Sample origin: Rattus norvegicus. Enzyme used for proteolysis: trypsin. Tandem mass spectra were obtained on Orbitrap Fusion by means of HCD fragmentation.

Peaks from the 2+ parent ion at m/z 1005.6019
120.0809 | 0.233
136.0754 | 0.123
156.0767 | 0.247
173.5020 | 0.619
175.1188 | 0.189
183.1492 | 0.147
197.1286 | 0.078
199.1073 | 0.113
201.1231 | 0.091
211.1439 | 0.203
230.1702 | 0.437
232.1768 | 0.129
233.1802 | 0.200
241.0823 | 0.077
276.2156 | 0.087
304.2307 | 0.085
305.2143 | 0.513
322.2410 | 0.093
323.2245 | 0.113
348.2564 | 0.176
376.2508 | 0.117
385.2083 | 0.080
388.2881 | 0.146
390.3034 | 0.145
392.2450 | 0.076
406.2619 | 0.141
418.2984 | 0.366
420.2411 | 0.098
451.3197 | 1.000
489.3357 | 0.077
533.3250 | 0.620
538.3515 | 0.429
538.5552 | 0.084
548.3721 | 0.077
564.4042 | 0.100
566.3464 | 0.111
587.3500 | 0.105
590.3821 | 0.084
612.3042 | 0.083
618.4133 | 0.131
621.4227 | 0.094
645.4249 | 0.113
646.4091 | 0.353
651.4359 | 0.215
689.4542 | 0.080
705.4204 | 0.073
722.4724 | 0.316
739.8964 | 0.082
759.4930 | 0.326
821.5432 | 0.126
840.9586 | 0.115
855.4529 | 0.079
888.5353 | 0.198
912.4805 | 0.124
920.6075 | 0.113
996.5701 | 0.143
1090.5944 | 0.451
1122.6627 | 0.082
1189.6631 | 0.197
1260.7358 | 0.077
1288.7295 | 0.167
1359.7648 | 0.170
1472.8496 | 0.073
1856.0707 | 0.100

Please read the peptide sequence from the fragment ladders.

The precursor's neutral mass is 2009.189 Da, given m/z 1005.6019 and charge 2+.

y series read C-terminus first; origin at water plus a proton (19.018):
y1 451.3197: +432.3019 = K(+304.21)
y2 538.3515: +87.0318 = S
y3 651.4359: +113.0844 = L/I
y4 722.4724: +71.0365 = A
y5 821.5432: +99.0708 = V
y6 920.6075: +99.0643 = V
y8 1122.6627: +202.0552 = tentatively D + S, order unknown
Delta mass, final y ion to intact peptide (MH+): 887.53 = an unread stretch

From the N-terminus, the b series, with one proton (1.007) as its origin:
b1 418.2984: +417.2911 = L/I with the terminal +304.21
b2 533.3250: +115.0266 = D
b3 646.4091: +113.0841 = L/I
b4 759.4930: +113.0839 = L/I
b5 888.5353: +129.0423 = E
b7 1090.5944: +202.0591 = tentatively A + M, or D + S, order unknown
b8 1189.6631: +99.0687 = V
b9 1288.7295: +99.0664 = V
b10 1359.7648: +71.0353 = A
b11 1472.8496: +113.0848 = L/I
Difference between MH+ less water and the last b ion: 519.34 = tentatively K(+304.21) + S, order unknown

Combined: (tmtpro)-LDLLE<gap 202.0591>VVALSK(tmtpro). These steps give only the mass of each gap. Each L may be isoleucine.

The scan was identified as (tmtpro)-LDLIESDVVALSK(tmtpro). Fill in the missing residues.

Gap 202.0591 -> SD (202.059)
Peptide mass: 2009.191 Da (calculated).

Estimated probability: 0.99
Annotated peaks: 451.3197 -> y1 | 533.3250 -> b2 | 305.2143 -> whole tag | 1090.5944 -> b7 | 538.3515 -> y2 | 418.2984 -> b1 | 646.4091 -> b3 | 759.4930 -> b4 | 722.4724 -> y4 | 651.4359 -> y3 | 888.5353 -> b5 | 1189.6631 -> b8 | 1359.7648 -> b10 | 1288.7295 -> b9 | 390.3034 -> a1 | 618.4133 -> a3 | 821.5432 -> y5 | 920.6075 -> y6 | 201.1231 -> internal LS | 1122.6627 -> y8 | 385.2083 -> internal DVVA | 1260.7358 -> a9 | 1472.8496 -> b11